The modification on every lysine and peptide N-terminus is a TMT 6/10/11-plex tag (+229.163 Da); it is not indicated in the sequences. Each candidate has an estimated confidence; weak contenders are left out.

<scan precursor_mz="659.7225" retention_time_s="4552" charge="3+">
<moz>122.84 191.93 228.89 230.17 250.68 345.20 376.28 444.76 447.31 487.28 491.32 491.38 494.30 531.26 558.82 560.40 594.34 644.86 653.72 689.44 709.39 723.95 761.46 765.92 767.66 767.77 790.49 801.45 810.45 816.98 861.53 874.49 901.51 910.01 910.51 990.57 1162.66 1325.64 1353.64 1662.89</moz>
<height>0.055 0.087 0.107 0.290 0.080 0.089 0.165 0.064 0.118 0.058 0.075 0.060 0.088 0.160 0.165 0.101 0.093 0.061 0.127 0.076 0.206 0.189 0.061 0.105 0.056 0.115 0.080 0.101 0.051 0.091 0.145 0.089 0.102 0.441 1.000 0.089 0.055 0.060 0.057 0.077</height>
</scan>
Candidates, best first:
1. DADKVEATELAK 0.99
Calculated mass: 1976.1399 Da; Precursor mass error: +2.9 ppm; Cleavages seen: 10 of 11; Taxon: Lacticaseibacillus rhamnosus; Precursor neutral mass: 1976.146 Da
What each peak is: 230.17 (intact tag), 345.20 (b1+), 376.28 (y1+), 444.76 (b4++), 447.31 (y2+), 494.30 (b5++), 531.26 (b3+), 558.82 (b6++), 560.40 (y3+), 594.34 (b7++), 644.86 (b8++), 653.72 (precursor-H2O+++), 689.44 (y4+), 709.39 (b9++), 723.95 (y9++), 765.92 (b10++), 790.49 (y5+), 801.45 (b11++), 816.98 (y11++), 861.53 (y6+), 990.57 (y7+)

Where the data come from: Biological source: Lacticaseibacillus rhamnosus. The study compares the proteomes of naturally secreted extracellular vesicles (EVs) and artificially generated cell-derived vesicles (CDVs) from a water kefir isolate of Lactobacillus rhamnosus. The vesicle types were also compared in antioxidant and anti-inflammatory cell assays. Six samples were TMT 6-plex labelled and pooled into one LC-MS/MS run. Recorded for this sample: strain: BS-Pro-8 (KCTC 15876BP); material: bacterial vesicles (extracellular vesicles and cell-derived vesicles, pooled); method: TMT 6-plex, nano-LC C18, Orbitrap Exploris 480; tmt channels: extracellular vesicles and cell-derived vesicles. The digest was prepared with trypsin. Fragmentation technique: HCD.